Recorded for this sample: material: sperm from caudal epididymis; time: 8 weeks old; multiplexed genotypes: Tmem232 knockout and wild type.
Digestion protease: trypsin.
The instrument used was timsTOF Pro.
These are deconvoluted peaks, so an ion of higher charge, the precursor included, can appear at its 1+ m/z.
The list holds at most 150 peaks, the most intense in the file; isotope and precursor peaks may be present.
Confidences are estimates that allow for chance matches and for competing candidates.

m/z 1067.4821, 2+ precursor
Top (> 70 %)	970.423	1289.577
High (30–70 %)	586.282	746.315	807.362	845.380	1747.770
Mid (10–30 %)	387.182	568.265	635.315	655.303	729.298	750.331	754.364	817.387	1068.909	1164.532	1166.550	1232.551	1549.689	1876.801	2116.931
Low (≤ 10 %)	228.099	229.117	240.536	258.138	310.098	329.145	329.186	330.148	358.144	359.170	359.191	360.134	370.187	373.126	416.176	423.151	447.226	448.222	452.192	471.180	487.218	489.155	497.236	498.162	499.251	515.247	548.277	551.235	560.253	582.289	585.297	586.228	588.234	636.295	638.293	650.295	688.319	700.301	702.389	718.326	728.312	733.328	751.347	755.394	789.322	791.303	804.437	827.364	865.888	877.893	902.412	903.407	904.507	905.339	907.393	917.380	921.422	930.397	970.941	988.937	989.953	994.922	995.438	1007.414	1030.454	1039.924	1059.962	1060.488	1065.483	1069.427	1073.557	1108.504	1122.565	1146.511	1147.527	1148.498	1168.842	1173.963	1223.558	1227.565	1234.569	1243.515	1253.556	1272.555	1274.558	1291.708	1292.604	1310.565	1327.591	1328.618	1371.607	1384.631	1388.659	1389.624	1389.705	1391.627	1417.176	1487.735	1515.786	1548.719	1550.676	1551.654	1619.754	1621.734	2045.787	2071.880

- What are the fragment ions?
  447.226 (y4), 548.277 (y5), 635.315 (y6), 750.331 (y7), 807.362 (y8), 970.423 (y9), 1232.551 (y11), 1289.577 (y12), 1388.659 (y13), 1747.770 (y16), 1876.801 (y17), 387.182 (b4), 515.247 (b5), 586.282 (b6), 746.315 (b7), 845.380 (b8), 902.412 (b9), 1065.483 (b10), 1164.532 (b11), 1327.591 (b12), 1384.631 (b13), 1272.555 (y12-NH3), 636.295 (y12-H2O++), 1371.607 (y13-NH3), 865.888 (y16-NH3++), 930.397 (y17-NH3++), 497.236 (b5-H2O), 568.265 (b6-H2O), 728.312 (b7-H2O), 729.298 (b7-NH3), 827.364 (b8-H2O), 1146.511 (b11-H2O), 1310.565 (b12-NH3), 359.191 (a4), 817.387 (a8), 229.117 (VE internal), 329.145 (EQA internal), 360.134 (QAC[+57.0215] internal), 423.151 (YGDS internal)

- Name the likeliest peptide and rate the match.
  SAVEQAC[+57.0215]VGYVYGDSTSGQR
Est. probability: 99%
Other contenders: n/a

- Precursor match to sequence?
  The theoretical m/z is 1067.4789, which gives an error of +3.0 ppm.